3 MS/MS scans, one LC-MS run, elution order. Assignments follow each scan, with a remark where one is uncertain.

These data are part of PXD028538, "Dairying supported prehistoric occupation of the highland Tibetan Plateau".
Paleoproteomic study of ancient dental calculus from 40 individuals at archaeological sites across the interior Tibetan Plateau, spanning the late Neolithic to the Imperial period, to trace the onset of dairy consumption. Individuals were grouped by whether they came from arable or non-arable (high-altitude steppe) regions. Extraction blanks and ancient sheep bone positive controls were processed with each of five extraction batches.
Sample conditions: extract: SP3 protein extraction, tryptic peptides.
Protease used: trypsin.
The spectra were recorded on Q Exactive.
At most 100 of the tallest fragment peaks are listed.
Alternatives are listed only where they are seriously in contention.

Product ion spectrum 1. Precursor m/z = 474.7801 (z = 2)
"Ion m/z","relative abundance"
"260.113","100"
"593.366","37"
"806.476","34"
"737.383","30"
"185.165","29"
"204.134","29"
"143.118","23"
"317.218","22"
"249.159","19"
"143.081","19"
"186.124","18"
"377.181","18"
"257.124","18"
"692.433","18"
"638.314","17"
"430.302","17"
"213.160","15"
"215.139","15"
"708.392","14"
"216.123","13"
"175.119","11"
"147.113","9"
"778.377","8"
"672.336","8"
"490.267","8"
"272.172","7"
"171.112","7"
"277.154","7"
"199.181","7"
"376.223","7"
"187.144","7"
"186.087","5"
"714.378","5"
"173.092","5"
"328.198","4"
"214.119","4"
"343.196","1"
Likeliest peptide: AANVYLIGK [confident]
Marked peaks:
593.366 → y5
806.476 → y7
204.134 → y2
317.218 → y3
143.081 → b2
186.124 → y2-H2O
377.181 → NVY internal
257.124 → b3
692.433 → y6
430.302 → y4
147.113 → y1
490.267 → NVYL internal
376.223 → VYL internal

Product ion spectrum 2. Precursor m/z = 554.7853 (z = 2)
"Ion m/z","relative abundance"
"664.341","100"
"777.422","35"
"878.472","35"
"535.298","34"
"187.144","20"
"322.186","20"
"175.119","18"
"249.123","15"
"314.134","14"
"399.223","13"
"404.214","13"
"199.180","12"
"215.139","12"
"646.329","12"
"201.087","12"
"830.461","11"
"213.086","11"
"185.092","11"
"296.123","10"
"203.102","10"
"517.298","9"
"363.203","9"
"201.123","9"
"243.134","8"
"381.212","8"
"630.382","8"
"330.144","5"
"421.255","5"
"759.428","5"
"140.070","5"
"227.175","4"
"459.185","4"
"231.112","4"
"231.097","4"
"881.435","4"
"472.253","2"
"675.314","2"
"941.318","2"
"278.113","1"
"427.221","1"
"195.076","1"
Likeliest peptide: ETTIENVFR [confident]
Marked peaks:
664.341 → y5
777.422 → y6
878.472 → y7
535.298 → y4
187.144 → TI-CO internal
322.186 → y2
175.119 → y1
314.134 → b3-H2O
215.139 → TI internal
646.329 → y5-H2O
213.086 → b2-H2O
203.102 → a2
243.134 → IE internal
421.255 → y3
231.097 → b2
427.221 → b4-H2O

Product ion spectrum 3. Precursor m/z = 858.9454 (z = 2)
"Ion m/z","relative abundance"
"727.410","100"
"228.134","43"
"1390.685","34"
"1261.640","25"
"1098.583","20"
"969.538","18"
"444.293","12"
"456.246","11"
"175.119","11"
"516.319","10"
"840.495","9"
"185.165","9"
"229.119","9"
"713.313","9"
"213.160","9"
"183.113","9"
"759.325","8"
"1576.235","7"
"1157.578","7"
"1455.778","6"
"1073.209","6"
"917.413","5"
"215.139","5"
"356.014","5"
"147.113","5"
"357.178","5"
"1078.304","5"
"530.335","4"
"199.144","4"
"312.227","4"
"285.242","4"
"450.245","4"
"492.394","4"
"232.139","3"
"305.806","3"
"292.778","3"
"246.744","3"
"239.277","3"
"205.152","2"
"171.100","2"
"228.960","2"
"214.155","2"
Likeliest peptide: no confident match